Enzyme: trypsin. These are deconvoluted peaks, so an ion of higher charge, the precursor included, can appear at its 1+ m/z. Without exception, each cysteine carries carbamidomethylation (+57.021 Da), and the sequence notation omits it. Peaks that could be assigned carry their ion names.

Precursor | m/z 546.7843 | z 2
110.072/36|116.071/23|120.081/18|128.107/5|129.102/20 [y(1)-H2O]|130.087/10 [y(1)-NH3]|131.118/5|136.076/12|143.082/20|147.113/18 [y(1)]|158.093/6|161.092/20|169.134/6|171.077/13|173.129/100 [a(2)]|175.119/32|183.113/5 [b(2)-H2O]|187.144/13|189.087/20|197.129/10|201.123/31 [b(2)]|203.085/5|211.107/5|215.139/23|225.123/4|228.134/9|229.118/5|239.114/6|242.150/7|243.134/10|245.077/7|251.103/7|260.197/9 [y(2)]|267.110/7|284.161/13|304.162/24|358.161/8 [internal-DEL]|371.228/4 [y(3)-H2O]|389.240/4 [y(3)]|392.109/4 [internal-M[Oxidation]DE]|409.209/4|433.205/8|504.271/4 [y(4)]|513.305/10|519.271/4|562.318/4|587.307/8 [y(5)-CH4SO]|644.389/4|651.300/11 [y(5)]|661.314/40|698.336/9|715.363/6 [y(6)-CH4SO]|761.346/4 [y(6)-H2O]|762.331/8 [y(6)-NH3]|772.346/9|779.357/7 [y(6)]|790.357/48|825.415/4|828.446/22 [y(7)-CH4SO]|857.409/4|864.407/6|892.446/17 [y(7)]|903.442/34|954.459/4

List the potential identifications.
SILQM[Oxidation]DELK (0.99)

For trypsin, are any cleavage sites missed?
Zero.

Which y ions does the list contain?
y1, y2, y3, y4, y5, y6 and y7.

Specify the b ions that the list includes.
b2.

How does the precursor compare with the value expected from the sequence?
The error is +0.7 ppm, given a calculated m/z of 546.7839.